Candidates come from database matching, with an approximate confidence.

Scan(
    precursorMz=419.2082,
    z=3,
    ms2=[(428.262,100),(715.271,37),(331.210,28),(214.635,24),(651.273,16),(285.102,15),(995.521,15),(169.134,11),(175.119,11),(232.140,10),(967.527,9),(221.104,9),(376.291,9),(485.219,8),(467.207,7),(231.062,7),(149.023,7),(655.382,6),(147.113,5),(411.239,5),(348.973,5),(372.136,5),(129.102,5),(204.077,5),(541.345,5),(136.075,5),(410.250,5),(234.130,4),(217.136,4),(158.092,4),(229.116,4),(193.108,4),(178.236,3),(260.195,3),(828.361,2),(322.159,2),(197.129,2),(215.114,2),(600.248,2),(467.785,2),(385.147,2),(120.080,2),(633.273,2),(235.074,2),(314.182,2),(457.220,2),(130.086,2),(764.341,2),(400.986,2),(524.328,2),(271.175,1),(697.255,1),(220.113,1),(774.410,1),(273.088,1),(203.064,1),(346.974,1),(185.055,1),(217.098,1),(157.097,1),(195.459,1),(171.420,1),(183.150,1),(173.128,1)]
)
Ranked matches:
- HM[Oxidation]SIN[Deamidated]DLPVGR | confident, 98%
Modified residues: oxidation on M2 and deamidation on N5
Share of listed intensity explained: 74%
Bond coverage: 9 of 10
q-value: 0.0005
Protein's organism: Trichoplusia ni
Order taken from the database: H1-M2
Explained peaks:
| m/z | ion |
|---|---|
| 129.102 | internal VG-CO |
| 157.097 | internal VG |
| 158.092 | y1-NH3 |
| 169.134 | internal PV-CO |
| 175.119 | y1 |
| 197.129 | internal PV |
| 214.635 | y4^2 |
| 215.114 | y2-NH3 |
| 221.104 | b2-CH4SO |
| 231.062 | internal N[Deamidated]D |
| 232.140 | y2 |
| 235.074 | internal M[Oxidation]S |
| 271.175 | y5^2 |
| 285.102 | b2 |
| 314.182 | y3-NH3 |
| 331.210 | y3 |
| 372.136 | b3 |
| 410.250 | y4-H2O |
| 411.239 | y4-NH3 |
| 428.262 | y4 |
| 467.207 | b4-H2O |
| 485.219 | b4 |
| 524.328 | y5-NH3 |
| 541.345 | y5 |
| 600.248 | b5 |
| 651.273 | b6-CH4SO |
| 697.255 | b6-H2O |
| 715.271 | b6 |
| 828.361 | b7 |

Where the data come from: Organisms in this study: Spodoptera frugiperda and Trichoplusia ni. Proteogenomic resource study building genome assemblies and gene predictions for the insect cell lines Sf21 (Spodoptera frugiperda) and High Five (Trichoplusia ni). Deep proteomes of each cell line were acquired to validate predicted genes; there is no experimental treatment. Conditions of this sample: strain: High Five; material: cells; extract: tryptic peptides, high pH reversed-phase prefractionated; method: MaxQuant Andromeda peak list, HCD FTMS. The peptides come from proteins digested with trypsin. Where isotope peaks gave a fragment's charge, it was converted to its singly charged m/z.